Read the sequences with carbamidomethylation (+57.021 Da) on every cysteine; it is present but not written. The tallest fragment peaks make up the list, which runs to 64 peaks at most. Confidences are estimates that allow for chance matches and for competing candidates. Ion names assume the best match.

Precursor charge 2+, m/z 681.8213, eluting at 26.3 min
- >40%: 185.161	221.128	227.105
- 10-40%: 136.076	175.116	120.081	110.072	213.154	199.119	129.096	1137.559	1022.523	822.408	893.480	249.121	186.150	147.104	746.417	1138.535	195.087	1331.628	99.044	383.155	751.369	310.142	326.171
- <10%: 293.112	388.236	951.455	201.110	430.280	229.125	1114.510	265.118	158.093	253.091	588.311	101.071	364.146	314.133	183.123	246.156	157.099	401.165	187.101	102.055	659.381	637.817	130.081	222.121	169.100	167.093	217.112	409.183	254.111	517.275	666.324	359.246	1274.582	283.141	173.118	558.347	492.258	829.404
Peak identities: {"immonium E": 102.055, "immonium F": 120.081, "immonium Y": 136.076, "y1-NH3": 158.093, "y1": 175.116, "a2": 221.128, "y2": 246.156, "b2": 249.121, "y4": 388.236, "y5": 517.275, "y6": 588.311, "y7": 751.369, "y8": 822.408, "y9": 951.455, "y10": 1114.510}
Peptide: TFYEAYAEAAAR, 99%
Modified residues: none
Bonds covered: 9 of 11
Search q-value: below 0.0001
Protein's organism: Mus musculus
Neutral mass: 1361.628 Da
Order not fixed by the main ion series: T1-F2
Probably co-isolated: LVSSPEVGHDEFSTQALAR, charge 3, m/z 681.68; its peaks: y6 659.381, y7 746.417, y8 893.480, y9 1022.523, y12 1331.628

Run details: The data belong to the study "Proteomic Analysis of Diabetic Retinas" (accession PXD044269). Species sampled: Mus musculus. Digested with trypsin. Spectra from LTQ Orbitrap Velos.